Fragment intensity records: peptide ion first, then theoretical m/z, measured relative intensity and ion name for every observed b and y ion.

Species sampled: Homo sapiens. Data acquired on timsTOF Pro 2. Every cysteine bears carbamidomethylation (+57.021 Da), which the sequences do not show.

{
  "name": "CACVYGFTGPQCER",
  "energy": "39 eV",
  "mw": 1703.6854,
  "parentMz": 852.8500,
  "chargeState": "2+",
  "peaks": [[392.106, 100, "b3"], [464.192, 89, "y3"], [491.174, 51, "b4"], [592.251, 39, "y4"], [689.304, 64, "y5"], [746.325, 42, "y6"], [847.373, 33, "y7"], [858.327, 25, "b7"], [1051.463, 43, "y9"], [1214.526, 57, "y10"]]
}

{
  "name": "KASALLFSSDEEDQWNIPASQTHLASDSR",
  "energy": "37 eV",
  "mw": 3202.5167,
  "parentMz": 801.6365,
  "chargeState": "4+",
  "peaks": [[358.208, 81, "b4"], [393.199, 48, "y7++"], [471.293, 75, "b5"], [584.377, 72, "b6"], [635.313, 72, "y12++"], [648.331, 80, "y6"], [691.855, 100, "y13++"], [731.445, 48, "b7"], [748.876, 87, "y14++"], [761.357, 47, "b14++"], [886.438, 59, "y8"], [911.418, 76, "b16++"], [967.960, 31, "b17++"], [1020.536, 51, "b10"], [1027.980, 89, "y18++"], [1101.528, 54, "y10"], [1149.579, 27, "b11"], [1172.565, 51, "y11"], [1269.618, 41, "y12"], [1278.621, 41, "b12"]]
}

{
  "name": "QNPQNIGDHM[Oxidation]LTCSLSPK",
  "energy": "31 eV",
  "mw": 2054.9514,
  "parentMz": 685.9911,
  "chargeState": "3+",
  "peaks": [[243.109, 91, "b2"], [331.198, 69, "y3"], [340.162, 24, "b3"], [468.220, 62, "b4"], [595.289, 70, "y10++"], [681.313, 100, "y12++"], [691.344, 59, "y6"], [737.855, 100, "y13++"], [763.330, 47, "b13++"], [792.392, 52, "y7"], [794.877, 67, "y14++"], [858.906, 75, "y15++"], [905.476, 34, "y8"], [907.432, 80, "y16++"], [964.454, 95, "y17++"], [1052.511, 46, "y9"]]
}

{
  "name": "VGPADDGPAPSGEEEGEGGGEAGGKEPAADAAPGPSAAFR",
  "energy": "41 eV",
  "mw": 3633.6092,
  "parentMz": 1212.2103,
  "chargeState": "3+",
  "peaks": [[555.241, 54, "b6"], [612.262, 83, "b7"], [709.315, 57, "b8"], [780.352, 42, "b9"], [802.421, 47, "y8"], [963.969, 81, "y21++"], [1178.544, 100, "y26++"], [1298.649, 47, "y14"], [1428.139, 19, "y31++"], [1540.695, 8, "y34++"]]
}

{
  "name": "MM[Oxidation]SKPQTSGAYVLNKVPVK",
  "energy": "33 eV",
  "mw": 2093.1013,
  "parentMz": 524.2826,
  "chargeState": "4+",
  "peaks": [[279.083, 31, "b2"], [296.135, 76, "b5++"], [343.234, 22, "y3"], [366.115, 62, "b3"], [399.266, 71, "y7++"], [442.302, 41, "y4"], [448.800, 32, "y8++"], [482.715, 68, "b9++"], [494.210, 29, "b4"], [518.234, 42, "b10++"], [570.397, 51, "y5"], [599.765, 10, "b11++"], [684.440, 63, "y6"], [752.430, 64, "y14++"], [797.524, 100, "y7"], [800.956, 92, "y15++"], [896.593, 40, "y8"], [907.401, 13, "b8"], [1035.460, 35, "b10"], [1059.656, 31, "y9"], [1198.523, 21, "b11"]]
}

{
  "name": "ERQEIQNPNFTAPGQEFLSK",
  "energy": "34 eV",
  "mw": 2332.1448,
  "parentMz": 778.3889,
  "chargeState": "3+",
  "peaks": [[449.723, 78, "b7++"], [453.240, 100, "y8++"], [488.759, 77, "y9++"], [543.252, 41, "b4"], [555.270, 58, "b9++"], [628.805, 81, "b10++"], [656.336, 20, "b5"], [679.328, 48, "b11++"], [718.364, 69, "y13++"], [775.386, 44, "y14++"], [784.395, 30, "b6"], [898.438, 30, "b7"], [905.473, 46, "y8"], [976.510, 24, "y9"], [1077.557, 31, "y10"], [1224.626, 37, "y11"]]
}